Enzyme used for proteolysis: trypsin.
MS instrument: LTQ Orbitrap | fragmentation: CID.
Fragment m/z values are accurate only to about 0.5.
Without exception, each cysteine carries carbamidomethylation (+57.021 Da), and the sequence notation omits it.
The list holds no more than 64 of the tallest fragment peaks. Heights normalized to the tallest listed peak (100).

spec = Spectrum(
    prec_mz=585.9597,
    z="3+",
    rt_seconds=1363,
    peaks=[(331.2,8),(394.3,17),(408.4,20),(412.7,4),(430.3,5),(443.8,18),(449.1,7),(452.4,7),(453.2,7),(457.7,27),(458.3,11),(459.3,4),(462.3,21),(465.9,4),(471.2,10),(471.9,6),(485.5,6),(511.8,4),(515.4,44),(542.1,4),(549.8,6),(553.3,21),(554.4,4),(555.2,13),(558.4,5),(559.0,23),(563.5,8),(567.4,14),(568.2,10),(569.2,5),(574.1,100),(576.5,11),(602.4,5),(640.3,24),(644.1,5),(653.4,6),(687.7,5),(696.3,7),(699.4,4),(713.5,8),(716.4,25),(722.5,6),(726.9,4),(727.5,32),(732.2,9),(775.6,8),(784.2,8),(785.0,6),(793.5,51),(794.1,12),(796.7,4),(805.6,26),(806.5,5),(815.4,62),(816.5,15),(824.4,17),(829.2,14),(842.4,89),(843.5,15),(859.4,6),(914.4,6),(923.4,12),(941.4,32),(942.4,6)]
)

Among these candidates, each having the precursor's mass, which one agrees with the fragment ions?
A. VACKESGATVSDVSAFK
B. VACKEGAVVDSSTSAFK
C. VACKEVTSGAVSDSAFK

Best fit: B

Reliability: 99%
Peak annotations:
452.4  y4
553.3  y5
640.3  y6
727.5  y7
842.4  y8
941.4  y9
471.2  y9^2+
713.5  y14^2+
793.5  y15^2+
829.2  y16^2+
331.2  b3
716.4  b7
815.4  b8
408.4  b8^2+
914.4  b9
457.7  b9^2+
515.4  b10^2+
559.0  b11^2+
602.4  b12^2+
696.3  b14^2+
732.2  b15^2+
805.6  b16^2+
824.4  y8-H2O
923.4  y9-H2O
462.3  y9-H2O^2+
554.4  y5 iso1
816.5  b8 iso1
843.5  y8 iso1
942.4  y9 iso1